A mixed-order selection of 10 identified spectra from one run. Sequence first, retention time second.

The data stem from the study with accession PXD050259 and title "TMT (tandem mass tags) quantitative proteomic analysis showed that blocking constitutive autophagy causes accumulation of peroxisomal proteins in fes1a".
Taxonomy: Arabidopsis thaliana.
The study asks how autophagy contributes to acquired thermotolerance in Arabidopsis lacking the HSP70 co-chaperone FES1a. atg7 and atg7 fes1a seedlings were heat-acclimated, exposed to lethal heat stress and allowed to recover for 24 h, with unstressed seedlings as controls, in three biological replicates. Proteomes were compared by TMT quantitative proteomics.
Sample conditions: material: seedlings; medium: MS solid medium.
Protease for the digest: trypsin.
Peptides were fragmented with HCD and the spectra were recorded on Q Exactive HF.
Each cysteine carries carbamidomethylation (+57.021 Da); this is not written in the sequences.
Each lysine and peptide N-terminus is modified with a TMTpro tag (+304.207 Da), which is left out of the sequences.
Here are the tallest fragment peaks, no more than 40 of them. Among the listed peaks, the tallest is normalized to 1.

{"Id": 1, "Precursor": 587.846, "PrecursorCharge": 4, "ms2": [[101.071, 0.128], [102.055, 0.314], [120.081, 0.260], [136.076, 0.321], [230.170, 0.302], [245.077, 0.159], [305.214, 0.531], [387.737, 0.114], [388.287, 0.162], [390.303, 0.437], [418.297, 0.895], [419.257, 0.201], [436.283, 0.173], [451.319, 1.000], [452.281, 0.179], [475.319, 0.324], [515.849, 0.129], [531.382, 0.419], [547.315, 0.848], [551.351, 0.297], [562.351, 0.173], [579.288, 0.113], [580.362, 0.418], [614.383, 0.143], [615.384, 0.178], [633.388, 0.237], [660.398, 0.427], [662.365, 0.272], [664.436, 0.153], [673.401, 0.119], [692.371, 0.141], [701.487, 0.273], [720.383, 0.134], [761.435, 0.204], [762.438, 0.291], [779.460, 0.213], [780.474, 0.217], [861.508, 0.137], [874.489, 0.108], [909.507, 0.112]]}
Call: NQIITEAEDFKK [0.99]
Matched peaks:
101.07 imm. Q
102.06 imm. E
120.08 imm. F
305.21 tag ion
419.26 b1
451.32 y1
515.85 y3^2+
547.32 b2
660.40 b3
673.40 y6^2+
Probably mixed in: IGSAM(ox)YELFQER, 3+, precursor 588.64. Ions: b2 475.32, b3 562.35, y4 579.29, b4 633.39, y5 692.37
RT (min): 70.7

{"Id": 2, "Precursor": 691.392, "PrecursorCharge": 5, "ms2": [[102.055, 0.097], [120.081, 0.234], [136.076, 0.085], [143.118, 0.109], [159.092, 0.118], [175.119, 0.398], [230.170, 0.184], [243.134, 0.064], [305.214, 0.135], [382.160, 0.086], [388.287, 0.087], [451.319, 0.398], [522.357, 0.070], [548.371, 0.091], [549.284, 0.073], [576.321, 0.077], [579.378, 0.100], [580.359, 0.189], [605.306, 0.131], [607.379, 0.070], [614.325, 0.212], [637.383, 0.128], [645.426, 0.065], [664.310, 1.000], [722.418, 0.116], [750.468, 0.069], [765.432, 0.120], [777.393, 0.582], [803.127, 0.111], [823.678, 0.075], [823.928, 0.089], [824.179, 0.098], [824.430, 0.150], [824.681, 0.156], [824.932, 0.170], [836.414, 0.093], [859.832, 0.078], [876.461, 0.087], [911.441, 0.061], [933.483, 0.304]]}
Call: EDDIVGILETEDIKDLKPLNDR [0.99]
Matched peaks:
102.06 imm. E
175.12 y1
243.13 internal LE
305.21 tag ion
549.28 b2
580.36 y7^2+
607.38 y10^3+
614.33 y5
664.31 b3
722.42 y13^3+
765.43 y14^3+
777.39 b4
803.13 y15^3+
859.83 y17^3+
876.46 b5
933.48 b6
RT (min): 77.1

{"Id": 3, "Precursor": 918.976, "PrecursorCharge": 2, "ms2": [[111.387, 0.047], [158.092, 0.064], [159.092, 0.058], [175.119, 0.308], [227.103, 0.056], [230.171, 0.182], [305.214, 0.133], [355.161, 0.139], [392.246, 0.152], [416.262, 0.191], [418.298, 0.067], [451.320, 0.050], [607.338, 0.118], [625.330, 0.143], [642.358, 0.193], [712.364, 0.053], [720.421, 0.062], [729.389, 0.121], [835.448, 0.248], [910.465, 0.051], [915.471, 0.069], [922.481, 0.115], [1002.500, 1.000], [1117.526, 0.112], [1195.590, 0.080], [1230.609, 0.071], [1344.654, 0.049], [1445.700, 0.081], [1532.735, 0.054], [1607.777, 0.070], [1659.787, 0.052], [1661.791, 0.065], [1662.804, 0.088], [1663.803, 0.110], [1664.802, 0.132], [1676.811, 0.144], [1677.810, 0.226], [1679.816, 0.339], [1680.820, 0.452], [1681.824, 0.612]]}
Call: STNLDSWSPEQLR [0.99]
Matched peaks:
158.09 y1-17
159.09 imm. W
175.12 y1
227.10 internal PE
305.21 tag ion
355.16 internal PEQ
392.25 b1
416.26 y3
607.34 b3
625.33 y5-17
642.36 y5
712.36 y6-17
720.42 b4
729.39 y6
835.45 b5
910.47 p-17^2+
915.47 y7
922.48 b6
1002.50 y8
1117.53 y9
1195.59 b8
1230.61 y10
1344.65 y11
1445.70 y12
RT (min): 65.9

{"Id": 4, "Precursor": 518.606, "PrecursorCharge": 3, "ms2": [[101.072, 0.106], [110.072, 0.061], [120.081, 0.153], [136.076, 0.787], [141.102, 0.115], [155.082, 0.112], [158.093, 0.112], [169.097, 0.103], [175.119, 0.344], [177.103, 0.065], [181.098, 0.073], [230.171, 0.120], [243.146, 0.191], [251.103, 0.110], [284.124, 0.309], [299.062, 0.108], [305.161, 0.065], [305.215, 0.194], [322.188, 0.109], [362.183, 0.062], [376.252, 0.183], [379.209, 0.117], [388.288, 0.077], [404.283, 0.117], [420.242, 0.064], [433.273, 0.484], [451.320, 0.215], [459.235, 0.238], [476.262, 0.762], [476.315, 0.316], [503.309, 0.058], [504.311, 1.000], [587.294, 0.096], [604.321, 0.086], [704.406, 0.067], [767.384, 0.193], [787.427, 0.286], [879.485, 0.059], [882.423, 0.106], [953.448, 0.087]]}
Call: AGAPADYQPGFR [0.99]
Matched peaks:
101.07 imm. Q
120.08 imm. F
136.08 imm. Y
141.10 internal AP-28
155.08 internal PG
158.09 y1-17
169.10 internal AP
175.12 y1
284.12 internal PAD
305.16 y2-17
305.22 tag ion
322.19 y2
362.18 y3-17
376.25 b1
379.21 y3
433.27 b2
459.24 y4-17
476.26 y4
476.32 a3
504.31 b3
587.29 y5-17
604.32 y5
767.38 y6
787.43 b6
953.45 y8
RT (min): 42.2

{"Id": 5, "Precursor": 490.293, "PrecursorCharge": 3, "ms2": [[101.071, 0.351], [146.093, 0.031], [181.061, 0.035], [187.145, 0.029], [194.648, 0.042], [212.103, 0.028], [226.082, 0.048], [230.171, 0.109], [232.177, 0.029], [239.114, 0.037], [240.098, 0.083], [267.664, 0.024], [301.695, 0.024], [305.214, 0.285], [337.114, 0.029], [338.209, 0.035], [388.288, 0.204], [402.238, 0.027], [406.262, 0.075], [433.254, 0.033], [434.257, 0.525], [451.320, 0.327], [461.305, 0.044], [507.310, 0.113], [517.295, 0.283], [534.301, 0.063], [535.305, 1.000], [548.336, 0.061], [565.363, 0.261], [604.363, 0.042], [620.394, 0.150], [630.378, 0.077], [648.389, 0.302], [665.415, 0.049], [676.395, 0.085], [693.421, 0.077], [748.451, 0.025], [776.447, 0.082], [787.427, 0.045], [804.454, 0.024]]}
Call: ETLQQNK [0.99]
Matched peaks:
101.07 imm. Q
305.21 tag ion
406.26 a1
434.26 b1
451.32 y1
507.31 a2
517.30 b2-18
535.31 b2
548.34 y2-17
565.36 y2
620.39 a3
630.38 b3-18
648.39 b3
676.40 y3-17
693.42 y3
748.45 a4
776.45 b4
804.45 y4-17
RT (min): 28.6

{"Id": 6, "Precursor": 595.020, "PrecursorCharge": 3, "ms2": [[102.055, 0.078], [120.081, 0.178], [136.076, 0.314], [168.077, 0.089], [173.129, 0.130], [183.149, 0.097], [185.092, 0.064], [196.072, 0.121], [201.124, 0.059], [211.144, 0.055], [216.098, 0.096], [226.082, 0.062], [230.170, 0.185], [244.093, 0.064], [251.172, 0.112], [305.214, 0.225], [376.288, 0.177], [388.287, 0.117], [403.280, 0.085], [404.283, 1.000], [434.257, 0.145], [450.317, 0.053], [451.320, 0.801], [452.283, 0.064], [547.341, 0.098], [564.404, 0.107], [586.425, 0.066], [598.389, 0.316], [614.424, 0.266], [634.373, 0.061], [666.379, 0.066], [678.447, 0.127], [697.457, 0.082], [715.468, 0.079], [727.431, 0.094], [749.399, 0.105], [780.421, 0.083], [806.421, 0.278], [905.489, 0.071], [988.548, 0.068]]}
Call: EISDGVTVNLK [0.99]
Matched peaks:
102.06 imm. E
305.21 tag ion
434.26 b1
451.32 y1
547.34 b2
564.40 y2
634.37 b3
678.45 y3
749.40 b4
806.42 b5
905.49 b6
RT (min): 61.8

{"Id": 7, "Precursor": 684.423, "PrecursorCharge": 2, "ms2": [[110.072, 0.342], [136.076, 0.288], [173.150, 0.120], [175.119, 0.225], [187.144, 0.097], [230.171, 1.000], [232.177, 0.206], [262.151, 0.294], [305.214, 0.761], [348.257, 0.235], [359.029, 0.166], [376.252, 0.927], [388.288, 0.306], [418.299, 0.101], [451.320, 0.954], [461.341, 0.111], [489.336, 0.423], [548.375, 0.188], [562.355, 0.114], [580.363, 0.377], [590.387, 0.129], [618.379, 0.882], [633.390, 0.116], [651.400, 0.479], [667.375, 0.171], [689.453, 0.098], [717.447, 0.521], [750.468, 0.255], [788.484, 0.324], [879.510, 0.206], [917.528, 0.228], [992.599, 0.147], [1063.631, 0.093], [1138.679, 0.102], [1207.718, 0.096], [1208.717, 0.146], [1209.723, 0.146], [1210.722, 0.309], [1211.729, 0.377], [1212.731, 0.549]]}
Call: AIEVAEK [0.99]
Matched peaks:
305.21 tag ion
348.26 a1
376.25 b1
451.32 y1
461.34 a2
489.34 b2
562.36 y2-18
580.36 y2
590.39 a3
618.38 b3
633.39 y3-18
651.40 y3
689.45 a4
717.45 b4
750.47 y4
788.48 b5
879.51 y5
917.53 b6
992.60 y6
RT (min): 45.7

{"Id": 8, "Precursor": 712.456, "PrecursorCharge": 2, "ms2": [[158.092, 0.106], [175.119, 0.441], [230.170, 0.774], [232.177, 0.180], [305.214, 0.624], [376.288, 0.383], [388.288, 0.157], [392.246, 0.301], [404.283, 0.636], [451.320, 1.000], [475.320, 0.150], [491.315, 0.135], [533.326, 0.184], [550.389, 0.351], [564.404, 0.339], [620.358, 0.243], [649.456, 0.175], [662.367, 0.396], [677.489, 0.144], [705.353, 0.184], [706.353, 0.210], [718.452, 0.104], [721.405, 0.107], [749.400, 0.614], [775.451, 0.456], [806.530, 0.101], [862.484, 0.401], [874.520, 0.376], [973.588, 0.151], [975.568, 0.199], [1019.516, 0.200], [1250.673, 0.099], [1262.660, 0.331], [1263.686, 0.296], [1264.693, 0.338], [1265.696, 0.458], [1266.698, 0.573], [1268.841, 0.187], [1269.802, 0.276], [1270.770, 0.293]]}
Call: VEELVVK [0.99]
Matched peaks:
305.21 tag ion
376.29 a1
404.28 b1
451.32 y1
533.33 b2
550.39 y2
649.46 y3
662.37 b3
775.45 b4
874.52 b5
973.59 b6
RT (min): 62.6

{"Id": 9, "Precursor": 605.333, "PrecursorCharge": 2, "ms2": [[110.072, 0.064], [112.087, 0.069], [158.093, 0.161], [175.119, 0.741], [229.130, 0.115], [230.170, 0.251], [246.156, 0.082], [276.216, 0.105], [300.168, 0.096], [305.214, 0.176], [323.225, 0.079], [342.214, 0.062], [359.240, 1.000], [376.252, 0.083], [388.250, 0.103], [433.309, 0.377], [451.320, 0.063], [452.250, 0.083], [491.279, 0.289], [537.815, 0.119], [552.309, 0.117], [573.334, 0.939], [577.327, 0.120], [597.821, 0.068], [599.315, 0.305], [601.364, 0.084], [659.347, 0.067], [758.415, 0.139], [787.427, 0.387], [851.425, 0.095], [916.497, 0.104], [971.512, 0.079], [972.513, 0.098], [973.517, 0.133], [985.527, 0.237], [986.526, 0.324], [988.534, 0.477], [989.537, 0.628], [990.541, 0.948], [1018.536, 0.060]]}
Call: M(ox)VNADLAR [0.99]
Matched peaks:
112.09 imm. R-17
158.09 y1-17
175.12 y1
229.13 y2-17
246.16 y2
305.21 tag ion
342.21 y3-17
359.24 y3
452.25 b1
573.33 p-64^2+
601.36 b3-64
659.35 y6
758.42 y7
787.43 b5-64
851.43 b5
RT (min): 29.6

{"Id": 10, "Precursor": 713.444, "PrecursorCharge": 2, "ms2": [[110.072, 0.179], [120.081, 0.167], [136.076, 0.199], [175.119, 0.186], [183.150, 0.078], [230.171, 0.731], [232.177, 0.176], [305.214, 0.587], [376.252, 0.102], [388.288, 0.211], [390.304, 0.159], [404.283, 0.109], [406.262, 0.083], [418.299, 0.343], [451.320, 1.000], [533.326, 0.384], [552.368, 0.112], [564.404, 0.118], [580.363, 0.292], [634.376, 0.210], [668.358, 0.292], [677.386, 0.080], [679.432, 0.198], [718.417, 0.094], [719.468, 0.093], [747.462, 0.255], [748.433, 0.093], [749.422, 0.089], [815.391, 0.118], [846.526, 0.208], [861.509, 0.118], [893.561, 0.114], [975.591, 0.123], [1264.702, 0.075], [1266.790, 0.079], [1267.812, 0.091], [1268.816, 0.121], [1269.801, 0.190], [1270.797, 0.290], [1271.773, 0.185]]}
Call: LDTLVEK [0.99]
Matched peaks:
305.21 tag ion
390.30 a1
418.30 b1
451.32 y1
533.33 b2
580.36 y2
634.38 b3
679.43 y3
719.47 a4
747.46 b4
846.53 b5
893.56 y5
RT (min): 64.7